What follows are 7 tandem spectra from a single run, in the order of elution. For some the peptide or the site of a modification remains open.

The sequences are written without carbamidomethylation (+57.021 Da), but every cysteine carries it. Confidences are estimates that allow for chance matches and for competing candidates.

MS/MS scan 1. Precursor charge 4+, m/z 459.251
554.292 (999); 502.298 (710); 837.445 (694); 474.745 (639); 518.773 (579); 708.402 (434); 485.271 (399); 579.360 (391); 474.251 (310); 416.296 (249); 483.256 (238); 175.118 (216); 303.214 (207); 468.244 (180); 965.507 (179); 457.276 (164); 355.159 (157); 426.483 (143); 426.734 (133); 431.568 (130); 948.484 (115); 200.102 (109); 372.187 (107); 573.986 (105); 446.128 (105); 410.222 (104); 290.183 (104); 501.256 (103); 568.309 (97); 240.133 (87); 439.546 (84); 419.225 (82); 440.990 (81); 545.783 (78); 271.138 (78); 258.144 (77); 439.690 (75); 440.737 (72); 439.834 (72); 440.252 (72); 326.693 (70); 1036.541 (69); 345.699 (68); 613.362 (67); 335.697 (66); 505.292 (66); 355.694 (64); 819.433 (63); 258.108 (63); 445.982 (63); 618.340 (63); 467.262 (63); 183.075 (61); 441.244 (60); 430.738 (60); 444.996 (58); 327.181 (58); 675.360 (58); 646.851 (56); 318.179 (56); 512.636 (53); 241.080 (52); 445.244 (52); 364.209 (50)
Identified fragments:
175.118,y1 +R
303.214,y2 +K
416.296,y3 +I
579.360,y4 +Y
290.183,y4²⁺
708.402,y5 +E
837.445,y6 +E
419.225,y6²⁺
965.507,y7 +Q
483.256,y7²⁺
1036.541,y8 +A
518.773,y8²⁺
554.292,y9²⁺ +A
675.360,y10²⁺ +K[GG]
258.144,b2 +KE
372.187,b3 +N
485.271,b4 +L
364.209,b5²⁺ +K[GG]
345.699,y5-H2O²⁺
819.433,y6-H2O
410.222,y6-H2O²⁺
948.484,y7-NH3
474.251,y7-H2O²⁺
474.745,y7-NH3²⁺
545.783,y9-NH3²⁺
240.133,b2-H2O
355.159,b3-NH3
467.262,b4-H2O
468.244,b4-NH3
355.694,b5-NH3²⁺
426.734,b7-NH3²⁺
457.276,a4
200.102,internal AQ
258.108,internal QE
271.138,internal AAQ
Interpretation: KENLK[GG]AAQEEYIKR
Conf.: 99%
Modifications: a diglycine remnant of ubiquitin on K5 | Calculated mass: 1832.9745 Da | From protein: Fructose-bisphosphate aldolase A (Aldoa, P05064) | Organism: Mus musculus

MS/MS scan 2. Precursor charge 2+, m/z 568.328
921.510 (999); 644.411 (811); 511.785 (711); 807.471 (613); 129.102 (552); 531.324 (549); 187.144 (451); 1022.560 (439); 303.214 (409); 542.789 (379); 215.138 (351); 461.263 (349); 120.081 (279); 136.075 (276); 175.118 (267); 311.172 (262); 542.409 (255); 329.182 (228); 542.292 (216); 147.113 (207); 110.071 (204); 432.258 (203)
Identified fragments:
175.118,y1 +R
303.214,y2 +K
432.258,y3 +E
531.324,y4 +V
644.411,y5 +I
807.471,y6 +Y
921.510,y7 +N
461.263,y7²⁺
1022.560,y8 +T
511.785,y8²⁺
215.138,b2 +IT
329.182,b3 +N
311.172,b3-H2O
187.144,a2
136.075,immonium Y
Interpretation: ITNYIVEKR
Conf.: 98%
Modifications: none | Calculated mass: 1134.6397 Da | From protein: Titin (Ttn, A2ASS6) | Organism: Mus musculus

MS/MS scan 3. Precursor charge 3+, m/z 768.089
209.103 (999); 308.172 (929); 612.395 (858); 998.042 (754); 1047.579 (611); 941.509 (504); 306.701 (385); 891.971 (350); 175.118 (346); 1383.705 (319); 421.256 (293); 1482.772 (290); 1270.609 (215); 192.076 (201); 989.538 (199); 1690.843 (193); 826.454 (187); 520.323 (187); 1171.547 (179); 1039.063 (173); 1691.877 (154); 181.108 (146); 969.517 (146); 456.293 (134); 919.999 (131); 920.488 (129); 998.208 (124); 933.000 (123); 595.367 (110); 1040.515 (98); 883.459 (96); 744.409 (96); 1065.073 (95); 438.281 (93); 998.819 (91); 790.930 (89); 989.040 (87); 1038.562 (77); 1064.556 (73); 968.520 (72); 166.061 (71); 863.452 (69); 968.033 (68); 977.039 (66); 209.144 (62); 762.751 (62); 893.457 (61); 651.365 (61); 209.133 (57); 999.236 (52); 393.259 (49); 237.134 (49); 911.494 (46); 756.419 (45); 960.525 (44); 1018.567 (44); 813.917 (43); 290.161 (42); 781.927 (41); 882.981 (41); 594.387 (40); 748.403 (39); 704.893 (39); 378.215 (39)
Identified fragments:
175.118,y1 +R
612.395,y5
306.701,y5²⁺
704.893,y12²⁺
790.930,y14²⁺ +AT
826.454,y15²⁺ +A
891.971,y16²⁺ +M
941.509,y17²⁺ +V
998.042,y18²⁺ +I
1047.579,y19²⁺ +V
744.409,y20³⁺ +H
209.103,b2 +AH
308.172,b3 +V
421.256,b4 +I
520.323,b5 +V
651.365,b6 +M
1690.843,b16
1064.556,b20²⁺
595.367,y5-NH3
781.927,y14-H2O²⁺
882.981,y16-H2O²⁺
883.459,y16-NH3²⁺
933.000,y17-NH3²⁺
989.040,y18-H2O²⁺
989.538,y18-NH3²⁺
1038.562,y19-H2O²⁺
1039.063,y19-NH3²⁺
290.161,b3-H2O
181.108,a2
393.259,a4
237.134,internal HV
438.281,internal PALR
Interpretation: AHVIVMAATNRPNSIDPALRR
Conf.: 90%
Modifications: none | Calculated mass: 2301.2488 Da | From protein: Transitional endoplasmic reticulum ATPase (Vcp, Q01853) | Organism: Mus musculus

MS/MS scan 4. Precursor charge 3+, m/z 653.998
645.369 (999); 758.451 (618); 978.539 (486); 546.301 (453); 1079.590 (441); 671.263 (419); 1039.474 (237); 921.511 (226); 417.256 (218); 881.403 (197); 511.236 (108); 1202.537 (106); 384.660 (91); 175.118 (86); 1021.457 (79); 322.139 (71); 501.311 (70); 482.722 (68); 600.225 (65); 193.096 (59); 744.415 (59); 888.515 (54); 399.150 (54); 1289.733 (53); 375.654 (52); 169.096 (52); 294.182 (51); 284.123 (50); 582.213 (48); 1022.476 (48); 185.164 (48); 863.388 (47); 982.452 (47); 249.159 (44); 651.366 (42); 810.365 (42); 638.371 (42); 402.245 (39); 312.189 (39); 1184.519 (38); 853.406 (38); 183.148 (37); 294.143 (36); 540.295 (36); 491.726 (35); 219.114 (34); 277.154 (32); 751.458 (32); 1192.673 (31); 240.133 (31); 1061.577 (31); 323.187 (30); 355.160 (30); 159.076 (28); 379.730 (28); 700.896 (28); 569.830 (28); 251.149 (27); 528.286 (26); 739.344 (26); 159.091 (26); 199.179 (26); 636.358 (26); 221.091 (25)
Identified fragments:
175.118,y1 +R
417.256,y2 +K[GG]
546.301,y3 +E
645.369,y4 +V
323.187,y4²⁺
758.451,y5 +L
379.730,y5²⁺
921.511,y6 +Y
978.539,y7 +G
1079.590,y8 +T
540.295,y8²⁺
1192.673,y9 +I
1289.733,y10 +P
169.096,b2 +AP
240.133,b3 +A
355.160,b4 +D
671.263,b8
881.403,b10 +PI
982.452,b11 +T
1039.474,b12 +G
1202.537,b13 +Y
528.286,y3-H2O
1061.577,y8-H2O
636.358,y10-H2O²⁺
863.388,b10-H2O
1021.457,b12-H2O
1184.519,b13-H2O
853.406,a10
159.076,internal TG
193.096,internal GY-CO
221.091,internal GY
249.159,internal YL-CO
277.154,internal YL
284.123,internal PAD
322.139,internal TGY
399.150,internal PADD
Interpretation: APADDGGSPITGYLVEK[GG]R
Conf.: 99%
Modifications: a diglycine remnant of ubiquitin on K17 | Calculated mass: 1958.9698 Da | From protein: Titin (Ttn, A2ASS6) | Organism: Mus musculus

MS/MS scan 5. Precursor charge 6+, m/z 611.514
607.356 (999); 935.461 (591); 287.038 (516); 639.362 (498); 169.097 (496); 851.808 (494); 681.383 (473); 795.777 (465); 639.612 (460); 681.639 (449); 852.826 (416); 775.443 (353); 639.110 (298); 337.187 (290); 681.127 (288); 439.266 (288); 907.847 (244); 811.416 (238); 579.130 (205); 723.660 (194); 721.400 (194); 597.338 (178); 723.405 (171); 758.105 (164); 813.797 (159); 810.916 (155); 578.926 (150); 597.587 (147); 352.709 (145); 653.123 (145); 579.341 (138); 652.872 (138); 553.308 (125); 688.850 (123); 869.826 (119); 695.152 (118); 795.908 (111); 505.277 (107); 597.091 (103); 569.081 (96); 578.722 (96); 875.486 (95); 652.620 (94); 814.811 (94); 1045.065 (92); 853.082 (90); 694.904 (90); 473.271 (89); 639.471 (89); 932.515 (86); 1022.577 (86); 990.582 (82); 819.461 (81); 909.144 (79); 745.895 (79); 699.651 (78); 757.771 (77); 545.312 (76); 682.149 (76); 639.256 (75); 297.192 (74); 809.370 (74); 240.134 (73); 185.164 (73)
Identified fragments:
932.515,y15²⁺
1045.065,y17²⁺ +PK
795.777,y20³⁺ +PAK
819.461,y21³⁺ +A
851.808,y22³⁺ +P
875.486,y23³⁺ +A
907.847,y24³⁺ +P
297.192,b3 +KPA
439.266,b5 +AA
607.356,b7 +PA
352.709,b8²⁺ +P
775.443,b9 +A
1022.577,b12-H2O
240.134,internal PAA
337.187,internal APAP
505.277,internal PAPAPA
Interpretation: KPAAAPAPAPAPAPAPAKPKEEKIDLSAIKIEFSK[GG]
Conf.: 30%
Close rivals: KPAAAPAPAPAPAPAPAKPK[GG]EEKIDLSAIKIEFSK (30%); KPAAAPAPAPAPAPAPAK[GG]PKEEKIDLSAIKIEFSK (20%); KPAAAPAPAPAPAPAPAKPKEEK[GG]IDLSAIKIEFSK (10%)
The peaks do not settle the modification site.
From protein: Myosin light chain 1/3, skeletal muscle isoform (Myl1, P05977) | Organism: Mus musculus

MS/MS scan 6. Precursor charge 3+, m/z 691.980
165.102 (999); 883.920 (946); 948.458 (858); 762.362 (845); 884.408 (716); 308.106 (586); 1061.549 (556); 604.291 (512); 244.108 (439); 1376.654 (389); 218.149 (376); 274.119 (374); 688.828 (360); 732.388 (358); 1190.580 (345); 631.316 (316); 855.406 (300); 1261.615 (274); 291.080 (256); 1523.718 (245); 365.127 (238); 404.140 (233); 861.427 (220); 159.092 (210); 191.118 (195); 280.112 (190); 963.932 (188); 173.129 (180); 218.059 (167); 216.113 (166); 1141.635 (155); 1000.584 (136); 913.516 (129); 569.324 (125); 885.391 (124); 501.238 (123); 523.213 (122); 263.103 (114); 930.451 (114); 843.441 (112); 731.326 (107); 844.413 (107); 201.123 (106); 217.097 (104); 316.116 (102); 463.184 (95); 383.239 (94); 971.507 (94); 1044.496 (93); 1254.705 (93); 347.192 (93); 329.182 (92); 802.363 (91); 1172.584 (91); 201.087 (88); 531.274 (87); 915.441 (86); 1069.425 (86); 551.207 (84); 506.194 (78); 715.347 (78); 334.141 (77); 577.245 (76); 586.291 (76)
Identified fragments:
218.149,y2 +AK
347.192,y3 +E
604.291,y6 +GAE
732.388,y7 +K
861.427,y8 +E
948.458,y9 +S
1061.549,y10 +L
531.274,y10²⁺
1190.580,y11 +E
1261.615,y12 +A
631.316,y12²⁺
1376.654,y13 +D
688.828,y13²⁺
1523.718,y14 +F
762.362,y14²⁺
855.406,y15²⁺ +W
883.920,y16²⁺ +G
963.932,y17²⁺ +C
308.106,b2 +FC
365.127,b3 +G
551.207,b4 +W
201.123,y2-NH3
329.182,y3-H2O
844.413,y8-NH3
930.451,y9-H2O
1172.584,y11-H2O
280.112,a2
523.213,a4
201.087,internal AE
216.113,internal GW-CO
218.059,internal CG
244.108,internal GW
263.103,internal FD
334.141,internal FDA
404.140,internal CGW
463.184,internal FDAE
159.092,immonium W
Interpretation: FCGWFDAELSEKGAEEAK
Conf.: 99%
Modifications: only the fixed ones | Calculated mass: 2072.9150 Da | From protein: Phosphoglycerate mutase 2 (Pgam2, O70250) | Organism: Mus musculus

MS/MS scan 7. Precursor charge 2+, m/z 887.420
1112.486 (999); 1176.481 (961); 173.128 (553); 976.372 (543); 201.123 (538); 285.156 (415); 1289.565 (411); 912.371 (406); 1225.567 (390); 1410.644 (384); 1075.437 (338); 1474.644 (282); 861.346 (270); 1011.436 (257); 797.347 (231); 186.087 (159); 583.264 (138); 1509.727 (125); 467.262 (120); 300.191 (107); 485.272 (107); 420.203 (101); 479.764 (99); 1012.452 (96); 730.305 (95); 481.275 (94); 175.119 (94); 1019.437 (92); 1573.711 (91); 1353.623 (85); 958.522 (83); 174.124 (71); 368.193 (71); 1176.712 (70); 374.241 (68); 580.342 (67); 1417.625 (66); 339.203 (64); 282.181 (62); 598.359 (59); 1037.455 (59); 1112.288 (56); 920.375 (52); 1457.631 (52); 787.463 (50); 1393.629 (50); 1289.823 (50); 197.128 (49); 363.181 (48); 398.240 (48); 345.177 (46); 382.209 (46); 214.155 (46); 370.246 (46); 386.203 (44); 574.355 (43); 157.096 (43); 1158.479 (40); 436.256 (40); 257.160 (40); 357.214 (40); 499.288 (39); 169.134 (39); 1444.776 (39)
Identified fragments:
175.119,y1 +R
363.181,y3 +GM
420.203,y4 +G
583.264,y5 +Y
730.305,y6 +M[Oxidation]
861.346,y7 +M
976.372,y8 +D
1075.437,y9 +V
1176.481,y10 +T
1289.565,y11 +I
1417.625,y12 +Q
1474.644,y13 +G
1573.711,y14 +V
201.123,b2 +TV
300.191,b3 +V
357.214,b4 +G
485.272,b5 +Q
598.359,b6 +I
797.347,y7-CH4SO
912.371,y8-CH4SO
1011.436,y9-CH4SO
1112.486,y10-CH4SO
1158.479,y10-H2O
1225.567,y11-CH4SO
1353.623,y12-CH4SO
1410.644,y13-CH4SO
1457.631,y13-NH3
1509.727,y14-CH4SO
282.181,b3-H2O
339.203,b4-H2O
467.262,b5-H2O
580.342,b6-H2O
173.128,a2
157.096,internal VG
186.087,internal GQ
285.156,internal VGQ
398.240,internal VGQI
Interpretation: TVVGQITVDMM[Oxidation]YGGMR
Conf.: 95%
Modifications: oxidation on M11 | Calculated mass: 1772.8259 Da

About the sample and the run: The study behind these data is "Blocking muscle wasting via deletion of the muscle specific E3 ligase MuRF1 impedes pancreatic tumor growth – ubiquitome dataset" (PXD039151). The sample was taken from Mus musculus. Tibialis anterior muscles pooled per group (3-6 mice), proteins extracted and trypsin digested, diGly (K-ε-GG) peptides enriched with the PTMScan Ubiquitin Remnant Motif kit, LC-MS/MS on Orbitrap Fusion Lumos. Experimental condition: material: tibialis anterior muscle (pooled); extract: diGly (K-ε-GG) ubiquitin remnant peptide enrichment. Proteolytic enzyme: trypsin. Instrument: Orbitrap Fusion Lumos, HCD.